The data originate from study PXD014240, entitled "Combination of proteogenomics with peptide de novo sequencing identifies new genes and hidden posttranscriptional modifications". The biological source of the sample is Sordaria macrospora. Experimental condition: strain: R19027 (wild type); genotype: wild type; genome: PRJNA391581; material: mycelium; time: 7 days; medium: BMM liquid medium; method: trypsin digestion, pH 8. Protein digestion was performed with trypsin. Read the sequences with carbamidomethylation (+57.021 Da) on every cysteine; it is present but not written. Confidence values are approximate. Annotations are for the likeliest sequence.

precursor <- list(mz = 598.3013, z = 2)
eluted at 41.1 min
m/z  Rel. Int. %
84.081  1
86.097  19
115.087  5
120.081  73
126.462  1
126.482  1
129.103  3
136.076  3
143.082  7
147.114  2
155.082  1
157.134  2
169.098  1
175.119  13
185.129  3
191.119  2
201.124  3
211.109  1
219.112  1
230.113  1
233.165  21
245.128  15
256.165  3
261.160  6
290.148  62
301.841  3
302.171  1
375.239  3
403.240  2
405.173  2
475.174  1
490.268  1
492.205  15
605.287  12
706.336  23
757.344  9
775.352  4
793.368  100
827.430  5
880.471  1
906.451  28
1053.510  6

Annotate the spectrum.
y1+ +R 175.119
y3+ +DD 405.173
y4+ +S 492.205
y5+ +I 605.287
y6+ +T 706.336
y7+ +S 793.368
y9+ +FI 1053.510
b2+ +AA 143.082
b3+ +F 290.148
b4+ +I 403.240
b5+ +S 490.268
b9+ 906.451
y4-NH3+ 475.174
y7-H2O+ 775.352
a2+ 115.087
a4+ 375.239
AF-CO internal 191.119
IS internal 201.124
AF internal 219.112
FI-CO internal 233.165
FI internal 261.160
IST internal 302.171
imm. L/I 86.097
imm. F 120.081

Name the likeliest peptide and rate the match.
  AAFISTISDDR (prob. 99%)

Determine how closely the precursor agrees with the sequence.
Expected m/z 598.3013; deviation 0.0 ppm.

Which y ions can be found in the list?
y1, y3, y4, y5, y6, y7 and y9.

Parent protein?
ATP citrate synthase (acl1, A0A8S8ZNB4), residues 398 to 408.

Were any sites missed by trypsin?
No.